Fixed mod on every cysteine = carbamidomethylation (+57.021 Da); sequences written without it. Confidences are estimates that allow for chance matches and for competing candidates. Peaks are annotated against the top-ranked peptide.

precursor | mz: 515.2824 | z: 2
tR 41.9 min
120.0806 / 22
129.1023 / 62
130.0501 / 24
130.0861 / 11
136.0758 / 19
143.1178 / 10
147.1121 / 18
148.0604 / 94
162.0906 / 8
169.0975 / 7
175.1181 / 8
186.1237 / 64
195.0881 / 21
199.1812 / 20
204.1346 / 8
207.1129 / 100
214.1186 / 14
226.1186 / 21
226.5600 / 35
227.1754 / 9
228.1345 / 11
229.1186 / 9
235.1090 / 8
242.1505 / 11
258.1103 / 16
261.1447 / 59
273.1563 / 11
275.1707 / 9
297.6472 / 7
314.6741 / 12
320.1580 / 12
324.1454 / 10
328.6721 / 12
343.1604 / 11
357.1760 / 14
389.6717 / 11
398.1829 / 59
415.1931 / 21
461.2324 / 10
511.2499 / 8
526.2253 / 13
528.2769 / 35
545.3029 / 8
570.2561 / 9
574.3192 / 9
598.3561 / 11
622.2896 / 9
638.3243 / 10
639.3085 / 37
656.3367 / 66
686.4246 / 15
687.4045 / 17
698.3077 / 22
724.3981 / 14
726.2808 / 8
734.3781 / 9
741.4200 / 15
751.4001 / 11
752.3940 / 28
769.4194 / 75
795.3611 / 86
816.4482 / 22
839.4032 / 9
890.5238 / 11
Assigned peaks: a2 186.12, y1-H2O 129.10, y8 816.45, y1 147.11, y7 687.40, b2 214.12, b3 343.16, y1-NH3 130.09, y5 461.23, y6 574.32, y3 275.17, y2 204.13
Candidates, best first: {"NVEIIDAAGK": "90%"}
Mods: none; Monoisotopic mass: 1028.5502 Da; Error: +0.0 ppm; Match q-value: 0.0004; From protein: Amidohydrolase, imidazolonepropionase (Ferpe_0662, H9UB97); Position in protein: 42-51; Organism: Fervidobacterium pennivorans; Neutral mass: 1028.550 Da; Order not fixed by the main ion series: N1-V2, D6-A7

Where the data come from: This sample is of Fervidobacterium pennivorans DSM 9078 origin. The sample: strain: DSM 9078; genome: CP003260. Digested with trypsin. Which instrument? Orbitrap Exploris 480.